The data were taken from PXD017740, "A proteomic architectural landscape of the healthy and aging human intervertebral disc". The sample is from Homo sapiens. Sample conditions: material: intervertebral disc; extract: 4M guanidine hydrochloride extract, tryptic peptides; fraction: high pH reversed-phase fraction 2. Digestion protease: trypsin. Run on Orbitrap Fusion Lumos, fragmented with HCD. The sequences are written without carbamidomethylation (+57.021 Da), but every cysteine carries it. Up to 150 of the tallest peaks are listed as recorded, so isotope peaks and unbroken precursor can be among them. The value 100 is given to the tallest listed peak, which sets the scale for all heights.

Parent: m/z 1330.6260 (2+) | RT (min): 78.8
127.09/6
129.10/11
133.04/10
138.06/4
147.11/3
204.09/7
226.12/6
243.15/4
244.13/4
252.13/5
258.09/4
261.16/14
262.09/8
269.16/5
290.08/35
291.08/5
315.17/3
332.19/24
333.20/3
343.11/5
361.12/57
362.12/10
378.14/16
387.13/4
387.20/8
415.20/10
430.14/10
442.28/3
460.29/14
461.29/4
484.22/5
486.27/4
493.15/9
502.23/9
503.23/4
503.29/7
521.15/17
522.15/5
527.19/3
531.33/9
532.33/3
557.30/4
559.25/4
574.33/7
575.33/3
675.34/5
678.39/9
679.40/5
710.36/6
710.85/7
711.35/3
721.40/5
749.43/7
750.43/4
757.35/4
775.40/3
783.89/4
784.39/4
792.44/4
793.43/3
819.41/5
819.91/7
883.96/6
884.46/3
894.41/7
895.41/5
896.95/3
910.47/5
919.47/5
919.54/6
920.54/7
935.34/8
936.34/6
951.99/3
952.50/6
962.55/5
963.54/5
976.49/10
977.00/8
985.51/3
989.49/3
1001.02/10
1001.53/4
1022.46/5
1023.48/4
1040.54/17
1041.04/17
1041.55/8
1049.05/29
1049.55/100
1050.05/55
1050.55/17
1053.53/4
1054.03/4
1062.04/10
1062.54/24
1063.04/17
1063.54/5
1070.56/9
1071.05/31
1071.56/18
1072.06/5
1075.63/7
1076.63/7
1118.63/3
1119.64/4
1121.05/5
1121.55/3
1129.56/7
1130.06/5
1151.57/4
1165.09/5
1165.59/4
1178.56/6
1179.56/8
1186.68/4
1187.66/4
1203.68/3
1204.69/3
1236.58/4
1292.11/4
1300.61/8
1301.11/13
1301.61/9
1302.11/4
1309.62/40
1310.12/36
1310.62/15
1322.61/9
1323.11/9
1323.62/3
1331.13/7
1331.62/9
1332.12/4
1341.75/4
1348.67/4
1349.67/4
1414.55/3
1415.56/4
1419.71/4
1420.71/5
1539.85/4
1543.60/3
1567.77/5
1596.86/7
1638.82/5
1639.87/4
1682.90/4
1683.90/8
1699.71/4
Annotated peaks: nothing assigned
Peptide call: no peptide assigned